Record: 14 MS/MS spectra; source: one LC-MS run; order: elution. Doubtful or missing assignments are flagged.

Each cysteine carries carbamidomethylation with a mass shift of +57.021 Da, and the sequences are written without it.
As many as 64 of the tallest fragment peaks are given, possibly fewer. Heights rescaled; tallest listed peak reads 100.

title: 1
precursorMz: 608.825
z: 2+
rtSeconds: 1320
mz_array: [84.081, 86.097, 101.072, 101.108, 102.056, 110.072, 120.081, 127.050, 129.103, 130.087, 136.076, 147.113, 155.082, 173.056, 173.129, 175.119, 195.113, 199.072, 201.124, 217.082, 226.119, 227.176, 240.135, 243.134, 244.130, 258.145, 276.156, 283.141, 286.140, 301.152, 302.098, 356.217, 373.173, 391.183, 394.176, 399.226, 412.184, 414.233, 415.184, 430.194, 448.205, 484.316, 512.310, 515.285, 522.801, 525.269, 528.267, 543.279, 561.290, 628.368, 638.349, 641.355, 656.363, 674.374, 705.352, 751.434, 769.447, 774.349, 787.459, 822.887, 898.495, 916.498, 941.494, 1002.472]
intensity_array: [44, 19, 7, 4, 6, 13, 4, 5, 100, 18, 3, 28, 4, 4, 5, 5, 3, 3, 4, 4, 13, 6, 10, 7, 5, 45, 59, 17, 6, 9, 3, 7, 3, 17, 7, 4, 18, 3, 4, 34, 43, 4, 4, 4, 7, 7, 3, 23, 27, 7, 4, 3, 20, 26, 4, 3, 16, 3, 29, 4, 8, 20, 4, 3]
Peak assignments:
mz,ion
84.081,immonium K-NH3
86.097,immonium L/I
101.108,immonium K
102.056,immonium E
129.103,y1-H2O
130.087,y1-NH3
147.113,y1
173.056,b2
227.176,internal LL
243.134,internal EL
244.130,internal DK
258.145,y2-H2O
276.156,y2
283.141,b3-H2O
286.140,internal IGN(+0.98)
301.152,b3
302.098,internal GN(+0.98)E
356.217,internal ELL
373.173,y3-H2O
391.183,y3
399.226,internal LIGN(+0.98)
412.184,b4-H2O
415.184,internal IGN(+0.98)E
430.194,b4
448.205,y4
484.316,internal KELL
515.285,a5
522.801,y9 2+
525.269,b5-H2O
543.279,b5
561.290,y5
628.368,a6
638.349,b6-H2O
656.363,b6
674.374,y6
751.434,b7-H2O
769.447,b7
787.459,y7
898.495,y8-H2O
916.498,y8
941.494,b9
Leading candidate: GDKELLIGN(+0.98)EK 99%
Monoisotopic mass: 1215.6347 Da | Residues the ladder does not order: G1-D2

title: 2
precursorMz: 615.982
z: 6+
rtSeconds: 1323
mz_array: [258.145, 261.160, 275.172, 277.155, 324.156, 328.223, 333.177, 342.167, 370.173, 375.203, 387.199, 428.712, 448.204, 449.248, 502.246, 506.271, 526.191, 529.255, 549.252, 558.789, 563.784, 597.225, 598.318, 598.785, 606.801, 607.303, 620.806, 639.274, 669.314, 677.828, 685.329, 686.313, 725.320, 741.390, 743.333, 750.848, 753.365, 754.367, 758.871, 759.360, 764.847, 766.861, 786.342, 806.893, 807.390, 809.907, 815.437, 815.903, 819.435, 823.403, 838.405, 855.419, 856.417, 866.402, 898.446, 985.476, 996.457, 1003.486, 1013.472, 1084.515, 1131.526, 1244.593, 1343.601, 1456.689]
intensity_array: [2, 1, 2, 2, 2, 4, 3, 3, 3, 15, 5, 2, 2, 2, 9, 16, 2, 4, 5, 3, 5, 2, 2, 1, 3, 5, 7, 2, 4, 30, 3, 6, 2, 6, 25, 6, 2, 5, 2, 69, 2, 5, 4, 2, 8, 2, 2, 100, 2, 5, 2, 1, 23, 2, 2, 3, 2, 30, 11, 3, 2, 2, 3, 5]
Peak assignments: nothing assigned
Leading candidate: no reliable match

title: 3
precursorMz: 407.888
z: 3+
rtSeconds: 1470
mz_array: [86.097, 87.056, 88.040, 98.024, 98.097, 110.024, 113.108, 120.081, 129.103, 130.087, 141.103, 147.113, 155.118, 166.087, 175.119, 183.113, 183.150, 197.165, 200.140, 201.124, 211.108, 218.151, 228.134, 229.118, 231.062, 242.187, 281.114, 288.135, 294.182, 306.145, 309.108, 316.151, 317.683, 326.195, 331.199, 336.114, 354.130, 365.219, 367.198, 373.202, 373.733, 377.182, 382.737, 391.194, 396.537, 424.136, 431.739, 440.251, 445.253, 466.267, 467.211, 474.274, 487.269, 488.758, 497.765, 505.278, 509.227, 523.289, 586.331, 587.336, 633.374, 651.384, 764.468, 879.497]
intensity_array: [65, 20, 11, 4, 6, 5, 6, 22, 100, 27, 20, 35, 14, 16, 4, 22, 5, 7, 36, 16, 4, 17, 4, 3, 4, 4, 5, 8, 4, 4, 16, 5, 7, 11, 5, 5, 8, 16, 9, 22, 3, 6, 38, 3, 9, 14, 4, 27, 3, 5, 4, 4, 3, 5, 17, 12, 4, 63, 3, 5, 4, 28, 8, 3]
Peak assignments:
mz,ion
86.097,immonium L/I
87.056,a1
88.040,immonium D
120.081,immonium F
129.103,y1-H2O
130.087,y1-NH3
147.113,y1
183.113,y3 2+
200.140,a2
201.124,y2-NH3
211.108,b2-NH3
218.151,y2
228.134,b2
229.118,internal LD
231.062,internal DN(+0.98)
242.187,internal LK
288.135,internal GTF-H2O
306.145,internal GTF
317.683,y6-NH3 2+
326.195,y6 2+
365.219,y3
373.733,y7-H2O 2+
377.182,internal GTFA
382.737,y7 2+
431.739,y8-NH3 2+
440.251,y8 2+
466.267,y4
488.758,y9-H2O 2+
497.765,y9 2+
505.278,y5-H2O
523.289,y5
633.374,y6-H2O
651.384,y6
764.468,y7
879.497,y8
Leading candidate: NLDN(+0.98)LKGTFAK 99%
Monoisotopic mass: 1220.6401 Da | Residues the ladder does not order: N1-L2

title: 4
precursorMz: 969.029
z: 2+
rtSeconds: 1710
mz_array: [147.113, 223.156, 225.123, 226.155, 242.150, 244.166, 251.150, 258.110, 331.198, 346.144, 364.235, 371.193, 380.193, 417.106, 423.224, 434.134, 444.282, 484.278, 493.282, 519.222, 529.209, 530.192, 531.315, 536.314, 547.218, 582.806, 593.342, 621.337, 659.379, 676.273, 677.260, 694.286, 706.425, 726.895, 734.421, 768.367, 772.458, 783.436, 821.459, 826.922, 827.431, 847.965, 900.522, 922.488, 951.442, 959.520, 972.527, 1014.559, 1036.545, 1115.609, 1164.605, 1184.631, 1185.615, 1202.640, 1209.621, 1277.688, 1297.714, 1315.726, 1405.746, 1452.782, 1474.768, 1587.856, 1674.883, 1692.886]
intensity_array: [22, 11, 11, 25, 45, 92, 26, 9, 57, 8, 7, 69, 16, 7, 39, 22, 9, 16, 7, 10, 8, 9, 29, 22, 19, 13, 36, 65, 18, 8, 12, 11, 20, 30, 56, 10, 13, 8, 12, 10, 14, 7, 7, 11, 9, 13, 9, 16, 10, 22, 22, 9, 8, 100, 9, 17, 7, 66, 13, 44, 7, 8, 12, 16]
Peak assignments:
mz,ion
147.113,y1
223.156,internal LH-CO
225.123,b2-NH3
226.155,y2-H2O
242.150,b2
244.166,y2
251.150,internal LH
258.110,internal QE
331.198,y3
364.235,internal LHL
371.193,b3
380.193,internal ELH
444.282,y4
484.278,b4
531.315,y5
582.806,b10 2+
593.342,a5
621.337,b5
659.379,y6
706.425,a6
726.895,y13 2+
734.421,b6
772.458,y7
783.436,y14 2+
821.459,b7
847.965,y15 2+
900.522,y8
959.520,precursor-H2O 2+
1014.559,y9
1036.545,b9
1115.609,y10
1164.605,b10
1184.631,y11-H2O
1185.615,y11-NH3
1202.640,y11
1277.688,b11
1297.714,y12-H2O
1315.726,y12
1405.746,b12
1452.782,y13
1474.768,b13-H2O
1587.856,b14-H2O
1674.883,b15-H2O
1692.886,b15
Leading candidate: LQELHLSTNQLQSLSPK with an M+1 precursor 99%
Monoisotopic mass: 1935.0425 Da | Residues the ladder does not order: L1-Q2

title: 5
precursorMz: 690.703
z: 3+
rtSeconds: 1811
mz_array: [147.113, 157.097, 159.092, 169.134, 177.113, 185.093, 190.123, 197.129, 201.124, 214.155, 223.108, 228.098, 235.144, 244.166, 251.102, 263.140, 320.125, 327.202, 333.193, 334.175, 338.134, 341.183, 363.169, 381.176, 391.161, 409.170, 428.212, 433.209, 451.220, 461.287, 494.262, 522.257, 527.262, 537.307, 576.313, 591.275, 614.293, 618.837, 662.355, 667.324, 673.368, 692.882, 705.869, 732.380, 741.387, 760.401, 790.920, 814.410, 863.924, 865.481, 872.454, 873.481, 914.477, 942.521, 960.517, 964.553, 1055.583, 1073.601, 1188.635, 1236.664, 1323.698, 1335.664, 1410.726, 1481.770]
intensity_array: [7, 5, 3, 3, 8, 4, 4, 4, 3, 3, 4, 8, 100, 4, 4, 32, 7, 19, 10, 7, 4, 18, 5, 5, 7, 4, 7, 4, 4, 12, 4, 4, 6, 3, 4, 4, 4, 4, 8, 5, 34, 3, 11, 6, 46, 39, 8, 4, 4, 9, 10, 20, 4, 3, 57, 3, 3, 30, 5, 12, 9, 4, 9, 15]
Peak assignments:
mz,ion
214.155,a2
667.324,b7-H2O
692.882,y12 2+
732.380,b14-NH3 2+
741.387,y13-NH3 2+
865.481,y7
914.477,y17 2+
964.553,y8
1188.635,y10
1481.770,y13-NH3
Leading candidate: QLSGGQNPVSHVYLEVVSR with an M+1 precursor 50%

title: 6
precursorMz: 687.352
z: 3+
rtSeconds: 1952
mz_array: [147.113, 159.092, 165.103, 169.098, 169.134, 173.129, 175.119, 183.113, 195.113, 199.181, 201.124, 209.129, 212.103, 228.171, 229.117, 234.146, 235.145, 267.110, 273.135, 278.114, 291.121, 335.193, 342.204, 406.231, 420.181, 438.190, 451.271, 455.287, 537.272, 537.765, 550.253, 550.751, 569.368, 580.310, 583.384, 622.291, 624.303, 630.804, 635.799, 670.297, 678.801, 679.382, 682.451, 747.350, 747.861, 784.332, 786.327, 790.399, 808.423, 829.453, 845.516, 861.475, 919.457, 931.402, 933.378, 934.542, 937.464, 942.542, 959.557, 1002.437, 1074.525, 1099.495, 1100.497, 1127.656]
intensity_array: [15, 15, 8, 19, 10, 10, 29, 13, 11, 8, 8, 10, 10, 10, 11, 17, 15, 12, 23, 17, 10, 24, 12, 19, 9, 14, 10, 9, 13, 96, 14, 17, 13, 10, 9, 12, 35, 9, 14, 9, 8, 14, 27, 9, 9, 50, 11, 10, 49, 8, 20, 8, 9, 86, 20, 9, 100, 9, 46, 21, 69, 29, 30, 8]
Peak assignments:
mz,ion
147.113,y1
228.171,b2
234.146,y2
335.193,y3
342.204,internal VEL
406.231,y4
455.287,internal VELL
537.272,y5
550.253,y10 2+
550.751,y10 2+ iso1
569.368,b5
624.303,y6
682.451,b6
784.332,y7
845.516,b7
931.402,y8
959.557,b8
1002.437,y9
1099.495,y10
1100.497,y10 iso1
1127.656,b10
Leading candidate: VKVELLYNPAFCSMATSK with an M+2 precursor 99%
Monoisotopic mass: 2057.0326 Da | Residues the ladder does not order: V1-K2, V3-L5

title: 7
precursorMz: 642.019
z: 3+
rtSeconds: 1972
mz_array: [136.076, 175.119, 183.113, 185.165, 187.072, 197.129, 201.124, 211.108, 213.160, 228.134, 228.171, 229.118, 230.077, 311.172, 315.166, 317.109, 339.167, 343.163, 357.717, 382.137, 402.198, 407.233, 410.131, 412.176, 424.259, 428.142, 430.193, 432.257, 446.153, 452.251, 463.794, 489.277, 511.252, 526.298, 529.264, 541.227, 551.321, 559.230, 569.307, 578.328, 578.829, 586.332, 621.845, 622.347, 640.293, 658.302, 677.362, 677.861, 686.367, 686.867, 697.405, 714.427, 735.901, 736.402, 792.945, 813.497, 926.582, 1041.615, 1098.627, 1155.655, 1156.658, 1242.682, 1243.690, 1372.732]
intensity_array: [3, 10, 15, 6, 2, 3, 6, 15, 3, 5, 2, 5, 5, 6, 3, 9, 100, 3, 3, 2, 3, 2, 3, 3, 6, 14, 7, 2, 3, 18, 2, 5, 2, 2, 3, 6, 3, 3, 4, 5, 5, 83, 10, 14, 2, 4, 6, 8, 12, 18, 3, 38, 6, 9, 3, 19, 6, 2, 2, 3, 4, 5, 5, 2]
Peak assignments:
mz,ion
175.119,y1
197.129,b2
526.298,b9 2+
551.321,b5
578.328,y11 2+
578.829,y11 2+ iso1
621.845,y12 2+
622.347,y12 2+ iso1
677.362,y13-H2O 2+
677.861,y13-NH3 2+
686.367,y13 2+
686.867,y13 2+ iso1
1155.655,y11
1156.658,y11 iso1
1242.682,y12
1243.690,y12 iso1
Leading candidate: VPEKPESRKAP(+15.99)GGAMVPR with an M+2 precursor 20% / VPEKPESRKAPGGAM(+15.99)VPR with an M+2 precursor 15%

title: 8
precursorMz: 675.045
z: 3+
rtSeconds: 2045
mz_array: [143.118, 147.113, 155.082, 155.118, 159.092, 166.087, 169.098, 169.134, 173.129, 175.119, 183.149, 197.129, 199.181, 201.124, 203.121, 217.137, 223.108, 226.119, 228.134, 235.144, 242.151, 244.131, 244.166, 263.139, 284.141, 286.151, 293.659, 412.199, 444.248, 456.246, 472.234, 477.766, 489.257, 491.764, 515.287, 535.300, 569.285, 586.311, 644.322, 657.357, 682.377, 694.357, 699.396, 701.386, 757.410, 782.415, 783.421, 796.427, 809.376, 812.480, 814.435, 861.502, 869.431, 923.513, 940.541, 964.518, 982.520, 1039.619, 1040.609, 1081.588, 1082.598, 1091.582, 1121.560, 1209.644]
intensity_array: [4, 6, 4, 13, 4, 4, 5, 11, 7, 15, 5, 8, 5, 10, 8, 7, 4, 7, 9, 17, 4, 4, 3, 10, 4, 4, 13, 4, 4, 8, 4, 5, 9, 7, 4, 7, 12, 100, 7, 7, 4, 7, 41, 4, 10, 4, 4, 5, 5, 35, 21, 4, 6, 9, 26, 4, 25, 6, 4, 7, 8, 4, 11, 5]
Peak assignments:
mz,ion
155.082,internal GP
159.092,immonium W
169.098,internal PA
173.129,a2
175.119,y1
201.124,b2
226.119,internal GPA
228.134,internal VQ
242.151,internal QL
244.131,internal DK
284.141,internal PW
286.151,y2-NH3
293.659,y4 2+
412.199,internal PWQ
444.248,b4
456.246,b9 2+
472.234,y3-NH3
489.257,y3
491.764,b10 2+
515.287,b5
569.285,y4-NH3
586.311,y4
644.322,b6
699.396,y5
757.410,b7
796.427,b8-H2O
812.480,y6
814.435,b8
923.513,y7-NH3
940.541,y7
964.518,b10-H2O
982.520,b10
1081.588,b11
1082.598,b11 iso1
1209.644,b12
Leading candidate: LSDKAELGPAVQLLPWQR with an M+2 precursor 99%
Monoisotopic mass: 2020.1106 Da | Residues the ladder does not order: L1-S2, D3-K4, W16-Q17

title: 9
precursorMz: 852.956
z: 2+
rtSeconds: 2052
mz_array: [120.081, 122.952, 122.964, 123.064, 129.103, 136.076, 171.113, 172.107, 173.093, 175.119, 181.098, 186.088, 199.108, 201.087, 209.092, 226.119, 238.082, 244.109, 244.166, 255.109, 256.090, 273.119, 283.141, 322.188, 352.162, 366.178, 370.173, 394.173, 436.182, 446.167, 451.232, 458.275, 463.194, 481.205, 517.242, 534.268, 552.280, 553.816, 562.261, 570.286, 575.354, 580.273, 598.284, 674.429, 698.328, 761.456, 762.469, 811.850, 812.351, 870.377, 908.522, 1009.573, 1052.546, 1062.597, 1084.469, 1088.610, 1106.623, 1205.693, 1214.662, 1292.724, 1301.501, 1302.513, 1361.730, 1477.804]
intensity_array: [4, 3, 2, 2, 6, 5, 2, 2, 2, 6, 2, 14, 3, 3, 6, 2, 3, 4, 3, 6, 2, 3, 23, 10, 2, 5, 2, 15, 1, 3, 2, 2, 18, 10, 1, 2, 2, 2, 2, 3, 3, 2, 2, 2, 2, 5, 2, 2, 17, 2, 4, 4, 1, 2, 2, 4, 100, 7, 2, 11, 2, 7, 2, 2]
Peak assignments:
mz,ion
120.081,immonium F
175.119,y1
186.088,internal GQ
199.108,a2
209.092,b2-H2O
255.109,internal GQS-H2O
273.119,internal GQS
283.141,internal PGQ
370.173,internal PGQS
394.173,b4-H2O
481.205,b5-H2O
553.816,y10 2+
570.286,a6
575.354,y5
580.273,b6-H2O
598.284,b6
761.456,y7
908.522,y8
1009.573,y9
1088.610,y10-H2O
1106.623,y10
1205.693,y11
1292.724,y12
1477.804,y14
Leading candidate: EPGQSVPTFSVTSVLR with an M+1 precursor 99%
Monoisotopic mass: 1702.8890 Da | Residues the ladder does not order: E1-P2, G3-Q4, S10-V11, T12-L15

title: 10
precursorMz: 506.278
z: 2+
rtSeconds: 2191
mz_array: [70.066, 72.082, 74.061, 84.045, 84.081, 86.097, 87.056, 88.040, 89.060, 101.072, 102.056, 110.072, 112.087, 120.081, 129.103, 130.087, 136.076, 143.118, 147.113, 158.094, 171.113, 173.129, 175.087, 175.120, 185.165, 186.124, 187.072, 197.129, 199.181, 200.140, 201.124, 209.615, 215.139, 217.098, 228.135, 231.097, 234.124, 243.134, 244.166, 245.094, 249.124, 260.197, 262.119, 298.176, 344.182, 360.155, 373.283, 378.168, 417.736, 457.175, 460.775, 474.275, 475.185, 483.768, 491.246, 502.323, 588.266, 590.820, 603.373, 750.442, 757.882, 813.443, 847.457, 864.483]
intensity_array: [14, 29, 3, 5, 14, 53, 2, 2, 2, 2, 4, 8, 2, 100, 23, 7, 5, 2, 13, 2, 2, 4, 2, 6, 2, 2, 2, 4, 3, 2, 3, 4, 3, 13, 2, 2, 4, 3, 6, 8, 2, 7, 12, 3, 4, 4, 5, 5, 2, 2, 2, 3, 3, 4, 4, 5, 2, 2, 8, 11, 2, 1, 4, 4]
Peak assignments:
mz,ion
74.061,immonium T
84.045,immonium E-H2O
84.081,immonium K-NH3
86.097,immonium L/I
87.056,immonium N
102.056,immonium E
120.081,immonium F
129.103,y1-H2O
130.087,y1-NH3
147.113,y1
215.139,internal EL-CO
231.097,internal TE
234.124,a2
243.134,internal EL
245.094,b2-NH3
249.124,internal FT
260.197,y2
262.119,b2
344.182,internal TEL
360.155,internal FTE-H2O
373.283,y3
378.168,internal FTE
502.323,y4
603.373,y5
750.442,y6
847.457,y7-NH3
864.483,y7
Leading candidate: FNFTELLK 99%
Monoisotopic mass: 1010.5437 Da | Residues the ladder does not order: none

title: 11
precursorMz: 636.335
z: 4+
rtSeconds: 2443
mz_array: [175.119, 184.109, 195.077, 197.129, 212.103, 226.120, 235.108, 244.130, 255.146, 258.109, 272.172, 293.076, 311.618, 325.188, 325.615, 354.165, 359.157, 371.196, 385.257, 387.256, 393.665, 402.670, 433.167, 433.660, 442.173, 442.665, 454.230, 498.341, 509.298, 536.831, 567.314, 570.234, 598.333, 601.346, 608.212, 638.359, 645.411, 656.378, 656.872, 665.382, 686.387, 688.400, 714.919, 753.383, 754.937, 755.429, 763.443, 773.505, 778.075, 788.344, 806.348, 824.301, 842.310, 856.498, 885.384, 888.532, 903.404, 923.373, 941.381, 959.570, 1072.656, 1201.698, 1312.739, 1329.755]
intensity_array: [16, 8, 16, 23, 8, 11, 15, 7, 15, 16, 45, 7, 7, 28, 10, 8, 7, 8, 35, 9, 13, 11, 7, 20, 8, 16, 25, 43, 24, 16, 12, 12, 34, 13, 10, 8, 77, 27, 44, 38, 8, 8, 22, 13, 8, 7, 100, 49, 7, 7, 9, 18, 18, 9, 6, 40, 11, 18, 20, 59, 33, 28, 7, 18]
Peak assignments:
mz,ion
175.119,y1
184.109,a2
195.077,b2-NH3
197.129,internal VP
212.103,b2
235.108,internal FS
244.130,internal DK
255.146,y2-NH3
258.109,internal QE
272.172,y2
325.188,internal PVQ
371.196,internal QEL
385.257,y3
387.256,y6 2+
454.230,internal PVQE
498.341,y4
509.298,y13 3+
536.831,y9 2+
567.314,internal PVQEL
570.234,internal PN(+0.98)GYH
601.346,y10 2+
645.411,y5
656.378,y11-H2O 2+
656.872,y11-NH3 2+
665.382,y11 2+
714.919,y12 2+
763.443,y13 2+
773.505,y6
856.498,y15 2+
888.532,y7
959.570,y8
1072.656,y9
1201.698,y10
1312.739,y11-NH3
1329.755,y11
Leading candidate: NPN(+0.98)GYHFSVPVQELADKFIIPR 85% / NPNGYHFSVPVQELADKFIIPR with an M+1 precursor 5%
Monoisotopic mass: 2541.3016 Da | Residues the ladder does not order: N1-P2, N3-F7, S8-V9

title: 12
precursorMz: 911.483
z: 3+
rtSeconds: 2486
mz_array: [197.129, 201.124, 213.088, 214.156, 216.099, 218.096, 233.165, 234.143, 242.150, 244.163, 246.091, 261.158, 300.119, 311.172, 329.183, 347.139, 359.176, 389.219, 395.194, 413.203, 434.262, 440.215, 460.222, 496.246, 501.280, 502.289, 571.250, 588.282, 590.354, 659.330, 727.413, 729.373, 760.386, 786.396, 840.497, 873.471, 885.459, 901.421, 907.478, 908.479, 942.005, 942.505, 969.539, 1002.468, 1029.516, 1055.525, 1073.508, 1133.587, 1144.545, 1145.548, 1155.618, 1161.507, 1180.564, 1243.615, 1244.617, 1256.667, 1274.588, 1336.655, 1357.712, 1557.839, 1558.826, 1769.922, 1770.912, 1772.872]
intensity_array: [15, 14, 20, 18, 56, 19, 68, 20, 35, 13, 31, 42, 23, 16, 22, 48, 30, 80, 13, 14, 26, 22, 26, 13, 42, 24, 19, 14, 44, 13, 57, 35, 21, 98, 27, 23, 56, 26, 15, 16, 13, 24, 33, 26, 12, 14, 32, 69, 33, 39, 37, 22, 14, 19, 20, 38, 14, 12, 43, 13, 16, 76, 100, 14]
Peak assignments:
mz,ion
233.165,a2
234.143,y2
261.158,b2
300.119,internal PDS
311.172,internal QLS-H2O
329.183,internal QLS
347.139,internal SQM
389.219,b3
413.203,internal LPDS
434.262,y4
460.222,internal LSQM
590.354,y6
727.413,y7
840.497,y8
885.459,y16 2+
942.005,y17 2+
942.505,y17 2+ iso1
969.539,y9
1155.618,y10
1243.615,b11-NH3
1244.617,b11-NH3 iso1
1256.667,y11
1357.712,y12
1557.839,y14
1769.922,y16
1770.912,y16 iso1
Leading candidate: FLQLSQMLPDSLTTWEIHGVSLSK with an M+2 precursor 99%
Monoisotopic mass: 2729.4098 Da | Residues the ladder does not order: F1-L2, L4-M7, P9-D10, S11-L12, G19-V20, S21-L22, S23-K24

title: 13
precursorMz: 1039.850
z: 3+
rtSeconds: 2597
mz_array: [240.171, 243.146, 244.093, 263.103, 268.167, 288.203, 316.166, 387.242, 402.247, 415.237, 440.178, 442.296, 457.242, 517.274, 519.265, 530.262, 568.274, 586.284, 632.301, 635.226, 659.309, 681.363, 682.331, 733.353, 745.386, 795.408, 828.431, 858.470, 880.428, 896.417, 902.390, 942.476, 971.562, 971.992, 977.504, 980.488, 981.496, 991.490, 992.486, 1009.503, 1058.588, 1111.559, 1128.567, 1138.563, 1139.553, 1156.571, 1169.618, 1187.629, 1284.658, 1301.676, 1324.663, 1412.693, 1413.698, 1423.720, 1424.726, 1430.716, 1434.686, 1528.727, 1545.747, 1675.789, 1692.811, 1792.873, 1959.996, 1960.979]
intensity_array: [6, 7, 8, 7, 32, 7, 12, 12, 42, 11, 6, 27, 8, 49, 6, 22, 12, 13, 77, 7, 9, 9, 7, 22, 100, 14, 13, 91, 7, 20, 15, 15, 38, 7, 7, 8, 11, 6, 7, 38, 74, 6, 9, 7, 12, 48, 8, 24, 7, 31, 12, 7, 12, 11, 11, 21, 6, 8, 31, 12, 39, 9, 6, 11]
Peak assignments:
mz,ion
243.146,internal NK
244.093,internal EN
263.103,internal FD
268.167,internal PAV
288.203,y2
316.166,internal FPA
402.247,y3
415.237,internal FPAV
457.242,b4
517.274,y4
530.262,internal PAVFD
568.274,b5-H2O
586.284,b5
632.301,y5
659.309,internal PAVFDE
733.353,b6
745.386,y6
858.470,y7
896.417,b7
971.562,y8
980.488,y17 2+
991.490,b8-H2O
992.486,b8-H2O iso1
1009.503,b8
1058.588,y9
1138.563,b9-H2O
1139.553,b9-NH3
1156.571,b9
1169.618,y10-H2O
1187.629,y10
1284.658,y11-NH3
1301.676,y11
1324.663,b11
1412.693,y12-H2O
1413.698,y12-NH3
1423.720,b12
1424.726,b12 iso1
1430.716,y12
1528.727,y13-NH3
1545.747,y13
1675.789,y14-NH3
1692.811,y14
Leading candidate: DVNKEFYLFPAVFDENESLLLDDNIR with an M+2 precursor 99%
Monoisotopic mass: 3114.5186 Da | Residues the ladder does not order: D1-K4, P10-A11, I25-R26

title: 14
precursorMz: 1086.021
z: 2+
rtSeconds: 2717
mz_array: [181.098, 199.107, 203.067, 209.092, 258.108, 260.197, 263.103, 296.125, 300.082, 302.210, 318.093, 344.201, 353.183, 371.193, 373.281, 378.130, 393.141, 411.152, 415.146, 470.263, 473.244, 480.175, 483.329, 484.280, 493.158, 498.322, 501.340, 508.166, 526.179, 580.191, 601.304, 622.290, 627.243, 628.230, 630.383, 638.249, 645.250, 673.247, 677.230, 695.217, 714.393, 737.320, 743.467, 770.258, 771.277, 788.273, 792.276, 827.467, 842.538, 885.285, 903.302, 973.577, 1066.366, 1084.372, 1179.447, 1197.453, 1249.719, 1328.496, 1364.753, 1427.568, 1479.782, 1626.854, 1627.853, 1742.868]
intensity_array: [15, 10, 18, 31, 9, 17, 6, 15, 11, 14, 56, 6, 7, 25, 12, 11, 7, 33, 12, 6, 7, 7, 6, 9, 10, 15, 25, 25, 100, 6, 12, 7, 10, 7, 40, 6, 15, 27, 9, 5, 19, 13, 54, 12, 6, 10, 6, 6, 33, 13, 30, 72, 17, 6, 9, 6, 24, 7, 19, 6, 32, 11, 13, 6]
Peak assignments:
mz,ion
199.107,a2
203.067,internal SD
209.092,b2-H2O
258.108,internal EQ
260.197,y2
263.103,internal DF
296.125,b3-H2O
300.082,internal SDD-H2O
318.093,internal SDD
344.201,internal IMV
353.183,internal IEQ-H2O
371.193,internal IEQ
373.281,y3
378.130,internal DDF
411.152,b4-H2O
415.146,internal PSDD
470.263,internal VIEQ
473.244,internal MVIE
483.329,y4-H2O
484.280,internal IEQI
493.158,internal DDFD
501.340,y4
526.179,b5-H2O
630.383,y5
673.247,b6-H2O
743.467,y6
788.273,b7-H2O
842.538,y7
903.302,b8-H2O
973.577,y8
1066.366,b9-H2O
1084.372,b9
1179.447,b10-H2O
1197.453,b10
1249.719,y10
1328.496,b11
1364.753,y11
1427.568,b12
1479.782,y12
1626.854,y13
1627.853,y13 iso1
Leading candidate: EPSDDFDDYIMVIEQIIK with an M+1 precursor 99%
Monoisotopic mass: 2169.0188 Da | Residues the ladder does not order: E1-D5, I17-K18

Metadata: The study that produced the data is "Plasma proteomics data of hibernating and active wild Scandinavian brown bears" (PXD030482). Organism of origin: Ursus arctos arctos. The sample: material: blood plasma (EDTA); extract: 50K MWCO filter permeate. Digestion protease: trypsin. The measurements used Q Exactive HF as the mass spectrometer and HCD for fragmentation.